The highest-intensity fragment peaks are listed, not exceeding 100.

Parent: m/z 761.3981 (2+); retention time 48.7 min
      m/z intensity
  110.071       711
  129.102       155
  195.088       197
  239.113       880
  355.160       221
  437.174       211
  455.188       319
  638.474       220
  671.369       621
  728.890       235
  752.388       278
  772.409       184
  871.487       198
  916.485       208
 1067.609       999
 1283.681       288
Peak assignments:
671.37	y6
871.49	y8 +VT
1067.61	y10 +PV
1283.68	y12 +SE
239.11	b2 +HT
455.19	b4 +SE
129.10	y1-H2O
437.17	b4-H2O
752.39	precursor-H2O++
355.16	internal PEQ
110.07	imm(H)
Leading candidate: HTSEPVVTPEQAVK
Estimated probability: 90%
Theoretical neutral mass: 1520.7835 Da
Bond coverage: 4 of 13
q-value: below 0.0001
Protein match: diaminopimelate epimerase (CHLRE_05g237400v5, A0A2K3DT07)
Taxon: Chlamydomonas reinhardtii
Precursor neutral mass: 1520.782 Da

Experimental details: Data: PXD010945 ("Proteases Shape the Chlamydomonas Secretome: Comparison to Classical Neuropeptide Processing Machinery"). The sample analysed here came from Chlamydomonas reinhardtii. Cleaved with trypsin. Instrument: Orbitrap Fusion.